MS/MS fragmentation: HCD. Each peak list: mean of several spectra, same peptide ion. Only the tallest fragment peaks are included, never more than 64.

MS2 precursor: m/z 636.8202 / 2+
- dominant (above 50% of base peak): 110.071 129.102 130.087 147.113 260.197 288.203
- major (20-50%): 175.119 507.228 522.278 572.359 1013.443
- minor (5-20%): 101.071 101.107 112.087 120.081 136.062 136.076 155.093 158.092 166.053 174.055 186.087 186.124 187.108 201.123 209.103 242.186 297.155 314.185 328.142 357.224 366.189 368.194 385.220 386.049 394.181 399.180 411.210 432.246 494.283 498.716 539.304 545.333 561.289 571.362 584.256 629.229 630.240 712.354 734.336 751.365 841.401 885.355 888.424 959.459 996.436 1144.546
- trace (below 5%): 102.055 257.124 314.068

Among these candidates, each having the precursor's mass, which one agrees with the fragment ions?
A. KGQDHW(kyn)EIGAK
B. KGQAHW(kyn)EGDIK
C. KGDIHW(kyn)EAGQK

Option B.

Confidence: confident, 99%
Peak identities: 147.113 [y1], 260.197 [y2], 432.246 [y4], 561.289 [y5], 751.365 [y6], 888.424 [y7], 959.459 [y8], 1144.546 [y10], 186.124 [b2], 314.185 [b3], 385.220 [b4], 522.278 [b5], 712.354 [b6], 841.401 [b7], 1013.443 [b9], 507.228 [b9(2+)], 129.102 [y1-18], 130.087 [y1-17], 242.186 [y2-18], 734.336 [y6-17], 297.155 [b3-17], 368.194 [b4-17], 498.716 [b9-17(2+)], 101.107 [a1], 357.224 [a4], 494.283 [a5], 158.092 [int GQ-28], 186.087 [int GQ], 209.103 [int AH], 257.124 [int GQA], 328.142 [int HW(kyn)], 394.181 [int GQAH], 399.180 [int AHW(kyn)], 101.071 [imm. Q], 102.055 [imm. E], 110.071 [imm. H]